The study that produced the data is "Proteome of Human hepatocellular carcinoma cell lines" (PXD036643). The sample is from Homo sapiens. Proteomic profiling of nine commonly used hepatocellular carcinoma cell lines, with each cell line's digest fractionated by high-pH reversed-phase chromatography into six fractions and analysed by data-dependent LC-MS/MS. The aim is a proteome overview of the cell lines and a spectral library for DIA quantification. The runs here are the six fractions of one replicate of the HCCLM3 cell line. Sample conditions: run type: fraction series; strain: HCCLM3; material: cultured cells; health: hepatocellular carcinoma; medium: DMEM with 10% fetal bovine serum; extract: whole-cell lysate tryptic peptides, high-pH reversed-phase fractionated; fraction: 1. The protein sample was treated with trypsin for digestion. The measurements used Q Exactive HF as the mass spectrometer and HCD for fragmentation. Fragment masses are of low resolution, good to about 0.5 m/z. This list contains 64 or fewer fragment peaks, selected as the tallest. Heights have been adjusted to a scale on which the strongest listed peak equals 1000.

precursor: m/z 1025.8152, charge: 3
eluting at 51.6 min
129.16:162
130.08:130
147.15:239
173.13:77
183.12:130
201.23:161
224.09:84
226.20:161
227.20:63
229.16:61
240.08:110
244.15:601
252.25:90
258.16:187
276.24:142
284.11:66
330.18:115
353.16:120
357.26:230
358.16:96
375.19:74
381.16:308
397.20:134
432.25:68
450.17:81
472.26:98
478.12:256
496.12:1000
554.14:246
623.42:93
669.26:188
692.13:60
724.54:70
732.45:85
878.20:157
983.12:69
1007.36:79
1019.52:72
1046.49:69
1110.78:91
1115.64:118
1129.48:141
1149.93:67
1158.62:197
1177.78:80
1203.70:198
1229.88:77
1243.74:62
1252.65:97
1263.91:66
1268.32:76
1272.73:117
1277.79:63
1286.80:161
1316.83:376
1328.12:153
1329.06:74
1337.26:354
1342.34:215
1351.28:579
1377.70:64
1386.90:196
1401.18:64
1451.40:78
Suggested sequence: EAENPEGEEKEAATLEVERPLPMEVEK + a sodium ion in place of a proton (+21.982 Da) (site open) (prob. 0.90)
From protein: Hepatoma-derived growth factor (HDGF, P51858)
Ions assigned: y1-H2O = 129.16 | y1 = 147.15 | a2 = 173.13 | b2-H2O = 183.12 | b2 = 201.23 | y2-H2O = 258.16 | y2 = 276.24 | b3 = 330.18 | y3-H2O = 357.26 | y3 = 375.19 | b6 = 692.13 | y6 = 732.45 | b8 or y23(3+) = 878.20 | y26(3+) = 983.12 | b9 = 1007.36 | y22(2+) = 1268.32 | b23-H2O(2+) = 1277.79 | b23(2+) = 1286.80 | y23(2+) = 1316.83 | b24-H2O(2+) = 1342.34 | b24(2+) = 1351.28